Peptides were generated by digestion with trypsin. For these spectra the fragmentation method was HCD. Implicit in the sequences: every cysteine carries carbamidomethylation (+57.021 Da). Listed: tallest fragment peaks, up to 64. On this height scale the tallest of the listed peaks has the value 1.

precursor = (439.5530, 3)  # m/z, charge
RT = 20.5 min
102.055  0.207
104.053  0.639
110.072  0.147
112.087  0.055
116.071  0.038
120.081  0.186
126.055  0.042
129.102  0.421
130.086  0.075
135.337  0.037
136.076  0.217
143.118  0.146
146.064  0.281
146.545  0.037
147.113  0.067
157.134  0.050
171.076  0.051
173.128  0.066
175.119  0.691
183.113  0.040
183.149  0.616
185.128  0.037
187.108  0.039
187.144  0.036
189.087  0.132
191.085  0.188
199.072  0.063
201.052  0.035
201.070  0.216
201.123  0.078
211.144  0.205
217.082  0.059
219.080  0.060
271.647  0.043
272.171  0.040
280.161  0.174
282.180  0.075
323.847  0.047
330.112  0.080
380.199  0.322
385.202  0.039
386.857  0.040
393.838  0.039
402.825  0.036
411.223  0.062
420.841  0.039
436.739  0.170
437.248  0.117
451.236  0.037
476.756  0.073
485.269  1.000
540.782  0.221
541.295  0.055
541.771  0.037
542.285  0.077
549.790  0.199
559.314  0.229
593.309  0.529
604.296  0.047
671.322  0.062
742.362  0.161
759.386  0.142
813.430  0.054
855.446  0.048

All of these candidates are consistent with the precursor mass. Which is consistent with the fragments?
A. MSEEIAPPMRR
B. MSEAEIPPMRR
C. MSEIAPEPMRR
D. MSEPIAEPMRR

The answer is D, MSEPIAEPMRR. The b and y ion matches total 7 for A, 7 for B, 7 for C and 10 for D.

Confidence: 99%
Marked peaks:
102.055	Imm-E
104.053	Imm-M
112.087	Imm-R-NH3
157.134	int(IA-CO)
175.119	y1
183.149	int(PI-CO)
185.128	int(IA)
189.087	int(SE-CO)
191.085	a2
199.072	int(SE-H2O)
201.070	b2-H2O
211.144	int(PI)
217.082	int(SE)
219.080	b2
271.647	y4-NH3++
280.161	y4++
282.180	int(PIA)
323.847	y8+++
330.112	b3-H2O
380.199	y6++
385.202	int(PMR)
411.223	int(EPIA)
436.739	y7++
476.756	y8-NH3++
485.269	y8++
540.782	y9-H2O++
542.285	y4-NH3
549.790	y9++
559.314	y4
593.309	y10++
671.322	y5-NH3
742.362	y6-NH3
759.386	y6
855.446	y7-NH3